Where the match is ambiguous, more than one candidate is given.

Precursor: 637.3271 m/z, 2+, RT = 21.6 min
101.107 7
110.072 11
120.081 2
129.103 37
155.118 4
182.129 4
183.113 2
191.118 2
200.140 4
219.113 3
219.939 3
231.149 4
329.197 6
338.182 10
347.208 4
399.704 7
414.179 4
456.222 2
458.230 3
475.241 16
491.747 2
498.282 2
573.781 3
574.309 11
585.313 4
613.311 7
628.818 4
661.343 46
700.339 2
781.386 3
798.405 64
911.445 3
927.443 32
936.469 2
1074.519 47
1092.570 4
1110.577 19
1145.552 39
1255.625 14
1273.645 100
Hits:
1) KAFEHSVHRY, probability 0.99
Modified residues: none | Monoisotopic mass: 1272.6364 Da | Mass error: +2.6 ppm | Bond coverage: 9 of 9 | Taxon: Homo sapiens | Residues the ladder does not order: none
Identified fragments: 338.182: y_2; 475.241: y_3; 574.309: y_4; 661.343: y_5; 798.405: y_6; 399.704: y_6(2+); 927.443: y_7; 1074.519: y_8; 1145.552: y_9; 200.140: b_2; 347.208: b_3; 613.311: b_5; 700.339: b_6; 936.469: b_8; 1092.570: b_9; 182.129: b_2-H2O; 183.113: b_2-NH3; 329.197: b_3-H2O; 101.107: a_1; 585.313: a_5; 628.818: precursor-NH3(2+); 1273.645: precursor; 191.118: AF-CO internal; 219.113: AF internal; 414.179: FEH internal; 110.072: imm(H); 120.081: imm(F)

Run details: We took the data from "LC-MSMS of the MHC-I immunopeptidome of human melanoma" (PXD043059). The sample was obtained from Homo sapiens. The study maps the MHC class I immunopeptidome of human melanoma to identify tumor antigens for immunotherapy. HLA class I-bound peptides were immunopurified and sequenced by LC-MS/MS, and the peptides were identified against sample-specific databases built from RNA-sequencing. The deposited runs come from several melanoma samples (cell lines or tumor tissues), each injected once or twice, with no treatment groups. Conditions of this sample: extract: MHC class I immunoprecipitated peptides. The analysis was done without digesting the sample with a protease. The instrument in this experiment was orbitrap.